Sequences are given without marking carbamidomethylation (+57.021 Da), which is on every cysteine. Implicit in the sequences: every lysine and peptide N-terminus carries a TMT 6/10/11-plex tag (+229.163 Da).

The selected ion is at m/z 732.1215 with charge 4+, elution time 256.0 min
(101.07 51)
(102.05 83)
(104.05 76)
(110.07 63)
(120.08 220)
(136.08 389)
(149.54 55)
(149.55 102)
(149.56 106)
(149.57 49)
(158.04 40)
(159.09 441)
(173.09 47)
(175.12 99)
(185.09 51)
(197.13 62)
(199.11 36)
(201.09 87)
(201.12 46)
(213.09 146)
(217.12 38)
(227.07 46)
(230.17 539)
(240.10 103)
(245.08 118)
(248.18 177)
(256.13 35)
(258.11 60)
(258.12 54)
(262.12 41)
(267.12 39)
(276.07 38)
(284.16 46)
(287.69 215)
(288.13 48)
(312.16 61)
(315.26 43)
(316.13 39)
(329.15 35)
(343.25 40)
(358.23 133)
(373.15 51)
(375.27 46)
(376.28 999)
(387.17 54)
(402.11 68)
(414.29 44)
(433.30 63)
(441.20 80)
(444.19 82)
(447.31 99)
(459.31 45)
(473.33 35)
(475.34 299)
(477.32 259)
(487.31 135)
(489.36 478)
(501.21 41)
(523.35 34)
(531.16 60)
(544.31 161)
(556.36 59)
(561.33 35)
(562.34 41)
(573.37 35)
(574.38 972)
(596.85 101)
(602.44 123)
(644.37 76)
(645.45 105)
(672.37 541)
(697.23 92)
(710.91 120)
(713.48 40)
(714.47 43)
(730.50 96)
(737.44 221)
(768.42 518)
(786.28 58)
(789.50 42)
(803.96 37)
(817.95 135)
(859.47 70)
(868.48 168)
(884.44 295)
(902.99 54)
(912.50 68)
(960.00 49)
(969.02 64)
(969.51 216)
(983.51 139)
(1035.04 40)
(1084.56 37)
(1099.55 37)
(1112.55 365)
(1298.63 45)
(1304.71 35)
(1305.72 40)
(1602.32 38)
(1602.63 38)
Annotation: 376.28 y1; 477.32 y2; 574.38 y3; 287.69 y3(2+); 737.44 y4; 868.48 y5; 358.23 b1; 544.31 b2; 672.37 b3; 884.44 b5; 983.51 b6; 1112.55 b7; 1298.63 b8; 459.31 y2-H2O; 556.36 y3-H2O; 644.37 a3; 1084.56 a7; 173.09 int. AE-CO; 185.09 int. PD-CO; 199.11 int. PT; 201.09 int. AE; 213.09 int. PD; 240.10 int. EQ-H2O; 258.11 int. EQ; 258.12 int. WA; 262.12 int. FGG; 288.13 int. EW-CO; 312.16 int. PDV; 316.13 int. EW; 329.15 int. AEQ; 387.17 int. EWA; 441.20 int. PDVE; 101.07 Q immonium; 102.05 E immonium; 104.05 M immonium; 120.08 F immonium; 136.08 Y immonium; 159.09 W immonium; 230.17 intact tag
First choice: QWQPDVEWAEQFGGAVMYPTK [0.99]
Modified residues: only the fixed ones
Molecular formula: C130[13C]8H199N29[15N]2O37S
Matched intensity: 59%
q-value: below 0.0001
Measured neutral mass: 2924.457 Da

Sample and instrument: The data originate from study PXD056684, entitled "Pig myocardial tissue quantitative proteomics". Material from Sus scrofa domesticus was analysed. The sample: strain: Large White; material: myocardial tissue. The peptides result from digestion with trypsin. Tandem mass spectra were obtained on Orbitrap Fusion by means of HCD fragmentation.